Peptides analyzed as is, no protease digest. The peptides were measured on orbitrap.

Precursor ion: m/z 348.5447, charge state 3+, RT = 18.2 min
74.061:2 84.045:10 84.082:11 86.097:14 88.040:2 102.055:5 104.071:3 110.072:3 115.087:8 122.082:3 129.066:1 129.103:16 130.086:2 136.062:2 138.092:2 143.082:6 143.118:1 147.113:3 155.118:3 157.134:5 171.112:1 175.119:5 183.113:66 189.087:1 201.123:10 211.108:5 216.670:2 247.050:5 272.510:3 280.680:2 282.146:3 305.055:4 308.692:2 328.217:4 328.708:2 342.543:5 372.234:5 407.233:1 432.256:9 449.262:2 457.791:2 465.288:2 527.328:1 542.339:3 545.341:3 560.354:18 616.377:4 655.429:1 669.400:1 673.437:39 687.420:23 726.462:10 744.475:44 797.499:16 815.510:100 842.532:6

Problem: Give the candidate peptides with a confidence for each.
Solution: EVAALKREK (confidence 99%)

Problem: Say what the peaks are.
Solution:
m/z 147.113: y(1)
m/z 74.061: y(1)^2
m/z 432.256: y(3)
m/z 560.354: y(4)
m/z 280.680: y(4)^2
m/z 673.437: y(5)
m/z 744.475: y(6)
m/z 815.510: y(7)
m/z 272.510: y(7)^3
m/z 457.791: y(8)^2
m/z 449.262: b(8)^2
m/z 129.103: y(1)-H2O
m/z 130.086: y(1)-NH3
m/z 542.339: y(4)-H2O
m/z 655.429: y(5)-H2O
m/z 328.217: y(5)-H2O^2
m/z 328.708: y(5)-NH3^2
m/z 726.462: y(6)-H2O
m/z 797.499: y(7)-H2O
m/z 211.108: b(2)-H2O
m/z 282.146: b(3)-H2O
m/z 102.055: a(1)
m/z 201.123: a(2)
m/z 342.543: p-H2O^3
m/z 115.087: internal AA-CO
m/z 143.082: internal AA
m/z 143.118: internal VA-CO
m/z 171.112: internal VA
m/z 527.328: internal LKRE
m/z 84.045: Imm-E-H2O
m/z 84.082: Imm-K-NH3
m/z 86.097: Imm-L/I